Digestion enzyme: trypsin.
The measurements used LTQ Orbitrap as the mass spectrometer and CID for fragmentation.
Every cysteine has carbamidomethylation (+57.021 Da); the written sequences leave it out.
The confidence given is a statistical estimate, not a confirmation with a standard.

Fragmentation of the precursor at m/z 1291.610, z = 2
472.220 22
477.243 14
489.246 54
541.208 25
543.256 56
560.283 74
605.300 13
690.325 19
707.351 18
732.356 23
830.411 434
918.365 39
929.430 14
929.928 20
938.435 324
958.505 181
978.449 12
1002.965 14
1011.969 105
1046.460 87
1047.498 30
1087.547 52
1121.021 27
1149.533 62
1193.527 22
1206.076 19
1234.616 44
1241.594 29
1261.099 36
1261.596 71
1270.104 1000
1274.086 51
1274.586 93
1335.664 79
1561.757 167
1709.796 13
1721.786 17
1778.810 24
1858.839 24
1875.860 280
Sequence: (+43.01)-GAIGFAFPGCPETFEKPQQQSSR [75%]
Measured neutral mass: 2581.205 Da
Ion assignments:
ion	m/z
y4	477.24
b5	489.25
internal-PGCPE	541.21
b6	560.28
y5	605.30
b7	707.35
internal-PETFEK	732.36
y7	830.41
y16-18^2	929.43
y16-17^2	929.93
y16^2	938.44
y8	958.51
y17-18^2	1002.97
y17^2	1011.97
y18^2	1047.50
y9	1087.55
y19^2	1121.02
y20^2	1149.53
y21^2	1206.08
y10	1234.62
y22^2	1241.59
y11	1335.66
y13	1561.76
y14	1721.79
y15	1778.81
y16-17	1858.84
y16	1875.86